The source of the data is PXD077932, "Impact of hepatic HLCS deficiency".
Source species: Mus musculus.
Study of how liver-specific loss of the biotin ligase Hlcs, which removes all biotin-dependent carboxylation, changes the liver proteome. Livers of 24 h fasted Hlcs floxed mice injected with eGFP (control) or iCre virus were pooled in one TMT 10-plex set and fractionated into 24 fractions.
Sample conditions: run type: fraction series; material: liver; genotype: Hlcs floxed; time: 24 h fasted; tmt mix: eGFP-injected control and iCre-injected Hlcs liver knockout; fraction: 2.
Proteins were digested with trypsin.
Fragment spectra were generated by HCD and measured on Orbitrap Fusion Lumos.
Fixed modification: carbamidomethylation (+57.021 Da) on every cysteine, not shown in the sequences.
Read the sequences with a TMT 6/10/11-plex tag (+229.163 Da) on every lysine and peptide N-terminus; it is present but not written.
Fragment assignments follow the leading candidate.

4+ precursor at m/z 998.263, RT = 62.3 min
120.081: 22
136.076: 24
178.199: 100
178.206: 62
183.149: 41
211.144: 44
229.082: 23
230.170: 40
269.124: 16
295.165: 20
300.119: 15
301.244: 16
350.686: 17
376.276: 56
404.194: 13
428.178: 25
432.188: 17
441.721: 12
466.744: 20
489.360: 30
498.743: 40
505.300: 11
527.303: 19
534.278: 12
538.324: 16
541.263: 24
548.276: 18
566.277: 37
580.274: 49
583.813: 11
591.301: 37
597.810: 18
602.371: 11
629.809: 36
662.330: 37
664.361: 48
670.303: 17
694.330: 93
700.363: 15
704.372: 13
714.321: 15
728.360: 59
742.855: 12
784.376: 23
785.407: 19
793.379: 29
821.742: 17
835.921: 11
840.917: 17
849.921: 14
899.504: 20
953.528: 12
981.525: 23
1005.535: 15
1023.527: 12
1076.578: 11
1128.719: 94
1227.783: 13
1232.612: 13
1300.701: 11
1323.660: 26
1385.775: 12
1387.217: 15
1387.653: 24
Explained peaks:
694.330,b10^2
728.360,b4
580.274,b8^2
664.361,b4-64
498.743,b7^2
230.170,cleaved tag
591.301,b3
629.809,b9^2
793.379,b12^2
1323.660,b10-64
136.076,imm. Y
1387.653,b10
784.376,b12-18^2
120.081,imm. F
295.165,y2
527.303,b3-64
432.188,internal-PGNY
821.742,b21^3
840.917,b13-18^2
269.124,internal-PGN
301.244,a1
700.363,a4
849.921,b13^2
704.372,internal-PIVHQE
441.721,b6^2
742.855,b11^2
505.300,y4
Assignment: VM[Oxidation]DHPGNYVEPTIVTGLAHDAPIVHQETFAPILY
Match confidence: 0.90
Modifications: oxidation on M2 | Calculated mass: 3989.0236 Da | Explained intensity: 44% | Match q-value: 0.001 | Protein: Alpha-aminoadipic semialdehyde dehydrogenase (Aldh7a1, Q9DBF1) | Protein positions: 401-434 | Observed mass: 3989.023 Da